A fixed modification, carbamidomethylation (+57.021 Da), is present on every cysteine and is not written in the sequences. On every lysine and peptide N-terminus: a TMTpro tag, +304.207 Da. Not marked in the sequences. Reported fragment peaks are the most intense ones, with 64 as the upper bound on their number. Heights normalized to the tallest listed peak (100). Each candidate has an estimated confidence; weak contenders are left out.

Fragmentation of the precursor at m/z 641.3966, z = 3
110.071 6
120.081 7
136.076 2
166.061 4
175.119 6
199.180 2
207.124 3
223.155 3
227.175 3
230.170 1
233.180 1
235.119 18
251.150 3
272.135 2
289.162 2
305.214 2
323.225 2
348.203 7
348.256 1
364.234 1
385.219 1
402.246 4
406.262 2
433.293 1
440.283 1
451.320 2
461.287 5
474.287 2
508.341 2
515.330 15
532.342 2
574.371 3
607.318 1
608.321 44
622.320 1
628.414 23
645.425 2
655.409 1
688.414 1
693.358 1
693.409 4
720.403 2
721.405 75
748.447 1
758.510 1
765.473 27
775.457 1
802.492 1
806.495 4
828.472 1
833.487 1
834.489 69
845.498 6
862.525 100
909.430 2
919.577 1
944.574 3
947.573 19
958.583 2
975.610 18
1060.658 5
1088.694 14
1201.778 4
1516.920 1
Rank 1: TSDIIILPHIILNR (0.99)
Formula: C82[13C]7H153N21[15N]2O23; Bonds covered: 12 of 13; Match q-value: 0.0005; Protein match: Metal transporter CNNM2 (Cnnm2, Q5U2P1); Neutral mass: 1921.168 Da; Order not fixed by the main ion series: S2-D3
Peaks accounted for: 110.071 imm(H) | 175.119 y_1+ | 199.180 internal-II-CO | 207.124 internal-PH-CO | 223.155 internal-HI-CO | 227.175 internal-II | 235.119 internal-PH | 251.150 internal-HI | 272.135 y_2-NH3+ | 289.162 y_2+ | 305.214 whole tag | 348.203 internal-LPH | 364.234 internal-HII | 385.219 y_3-NH3+ | 402.246 y_3+ | 406.262 b_1+ | 461.287 internal-ILPH | 515.330 y_4+ | 574.371 internal-PHIIL | 608.321 b_3+ | 628.414 y_5+ | 688.414 internal-PHIILN | 693.409 a_4+ | 721.405 b_4+ | 748.447 y_6-NH3+ | 765.473 y_6+ | 806.495 a_5+ | 834.489 b_5+ | 845.498 y_7-NH3+ | 862.525 y_7+ | 919.577 a_6+ | 947.573 b_6+ | 958.583 y_8-NH3+ | 975.610 y_8+ | 1060.658 b_7+ | 1088.694 y_9+ | 1201.778 y_10+ | 1516.920 y_13+
Looks chimeric with: VQLLADPTGAFGK/3 at m/z 642.38, with 451.320 y_1+ | 508.341 y_2+ | 532.342 b_2+ | 645.425 b_3+ | 655.409 y_3+ | 758.510 b_4+ | 944.574 b_6+

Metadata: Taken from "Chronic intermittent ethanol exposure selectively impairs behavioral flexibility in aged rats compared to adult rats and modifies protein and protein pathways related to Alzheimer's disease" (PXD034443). The sample originates from Rattus norvegicus. Sample details: material: hippocampus; time: aged (70 weeks old at start); tmt mix: ethanol gavage and water gavage rats; fraction: 5. Digestion of the proteins employed trypsin. Recorded on Q Exactive HF.